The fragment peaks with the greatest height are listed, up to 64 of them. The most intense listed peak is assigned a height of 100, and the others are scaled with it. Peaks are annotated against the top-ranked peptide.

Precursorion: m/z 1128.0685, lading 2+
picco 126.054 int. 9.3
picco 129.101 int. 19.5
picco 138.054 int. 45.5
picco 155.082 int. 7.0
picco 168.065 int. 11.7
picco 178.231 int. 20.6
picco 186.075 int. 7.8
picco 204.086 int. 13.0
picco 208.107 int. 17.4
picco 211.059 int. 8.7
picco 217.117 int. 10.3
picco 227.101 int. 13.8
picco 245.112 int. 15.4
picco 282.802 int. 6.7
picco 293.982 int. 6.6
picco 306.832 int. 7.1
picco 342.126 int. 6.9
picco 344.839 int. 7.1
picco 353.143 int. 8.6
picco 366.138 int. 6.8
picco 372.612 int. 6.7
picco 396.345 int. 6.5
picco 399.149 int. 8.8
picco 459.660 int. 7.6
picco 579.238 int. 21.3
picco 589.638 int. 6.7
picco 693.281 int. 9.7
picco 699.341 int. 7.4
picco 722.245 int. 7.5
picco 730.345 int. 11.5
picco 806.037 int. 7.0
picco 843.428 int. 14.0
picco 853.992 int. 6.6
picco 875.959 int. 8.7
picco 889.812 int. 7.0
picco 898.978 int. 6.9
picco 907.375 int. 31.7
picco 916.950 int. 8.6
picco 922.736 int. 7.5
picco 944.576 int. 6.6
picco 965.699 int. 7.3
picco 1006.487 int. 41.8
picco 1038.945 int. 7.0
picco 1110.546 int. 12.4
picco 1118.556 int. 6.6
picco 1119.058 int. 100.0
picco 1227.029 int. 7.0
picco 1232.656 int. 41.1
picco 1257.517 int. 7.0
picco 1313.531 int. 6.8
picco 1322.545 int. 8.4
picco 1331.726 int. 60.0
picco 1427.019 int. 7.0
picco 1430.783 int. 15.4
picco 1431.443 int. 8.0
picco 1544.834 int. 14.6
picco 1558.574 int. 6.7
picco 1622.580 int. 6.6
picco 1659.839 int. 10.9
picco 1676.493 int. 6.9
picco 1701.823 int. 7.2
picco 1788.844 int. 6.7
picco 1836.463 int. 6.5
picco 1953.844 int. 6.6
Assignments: {"245.11": "y2 +PE", "730.35": "y7", "843.43": "y8 +L", "1006.49": "y9 +Y", "1232.66": "y11 +II", "1331.73": "y12 +V", "1430.78": "y13 +V", "1544.83": "y14 +N", "227.10": "y2-H2O", "342.13": "y3-NH3", "399.15": "y4-NH3", "208.11": "b2-H2O", "353.14": "b4-NH3", "579.24": "b6-NH3", "693.28": "b7-H2O", "907.38": "b9-NH3", "875.96": "b16-H2O 2+", "1119.06": "prec-H2O 2+", "155.08": "int GP"}
Top candidate: QPSGPEDNVVIIYLSRAGNPE [90%]
Modified residues: none; Precursor error: -0.2 ppm; Explained intensity: 52%; Bond coverage: 8 of 20; Species: Homo sapiens; Stretches of unproven order: Q1-D7, S15-N19, P20-E21

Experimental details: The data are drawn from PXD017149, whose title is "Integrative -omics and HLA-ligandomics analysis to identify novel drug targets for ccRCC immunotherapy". Organism: Homo sapiens. HLA ligandomics of clear cell renal cell carcinoma tumors, paired non-tumor kidney tissue and benign tissues was used to find tumor-exclusive HLA-presented peptides. These were intersected with ccRCC-enriched pathway genes from transcriptomics to propose immunotherapy targets. The sample: material: tumor tissue; clinical group: clear cell renal cell carcinoma; extract: HLA class II peptides (Tü39 and L243 immunoprecipitation). The spectra come from peptides that were not subjected to protease digestion. MS/MS on LTQ Orbitrap, fragmentation by HCD.